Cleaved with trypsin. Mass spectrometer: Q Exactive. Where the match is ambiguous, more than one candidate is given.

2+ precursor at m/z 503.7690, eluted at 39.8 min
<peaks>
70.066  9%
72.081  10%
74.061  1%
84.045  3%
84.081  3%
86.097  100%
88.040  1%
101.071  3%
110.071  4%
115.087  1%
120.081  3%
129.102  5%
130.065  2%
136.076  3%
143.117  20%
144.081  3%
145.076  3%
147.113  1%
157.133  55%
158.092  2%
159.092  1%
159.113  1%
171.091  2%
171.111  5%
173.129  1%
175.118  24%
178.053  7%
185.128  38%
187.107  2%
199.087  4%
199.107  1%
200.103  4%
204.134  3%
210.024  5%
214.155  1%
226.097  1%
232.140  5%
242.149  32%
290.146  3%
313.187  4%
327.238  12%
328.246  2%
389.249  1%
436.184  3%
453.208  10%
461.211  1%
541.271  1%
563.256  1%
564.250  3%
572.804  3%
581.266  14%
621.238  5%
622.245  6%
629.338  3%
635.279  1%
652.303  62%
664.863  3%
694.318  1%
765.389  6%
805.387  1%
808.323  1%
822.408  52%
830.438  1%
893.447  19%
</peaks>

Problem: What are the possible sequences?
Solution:
#1 LAGIAQYDR | 99%

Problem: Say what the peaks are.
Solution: y1 = 175.118; y2 = 290.146; y3 = 453.208; y4 = 581.266; y5 = 652.303; y6 = 765.389; y7 = 822.408; y8 = 893.447; b2 = 185.128; b3 = 242.149; y1-17 = 158.092; y3-17 = 436.184; y4-18 = 563.256; y5-17 = 635.279; y7-17 = 805.387; a2 = 157.133; a3 = 214.155; GI-28 internal = 143.117; GI internal = 171.111; AQ internal = 200.103; IAQ internal = 313.187; Imm-Q-17 = 84.045; Imm-L/I = 86.097; Imm-D = 88.040; Imm-Q = 101.071; Imm-Y = 136.076

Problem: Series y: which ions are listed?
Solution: y1, y2, y3, y4, y5, y6, y7 and y8.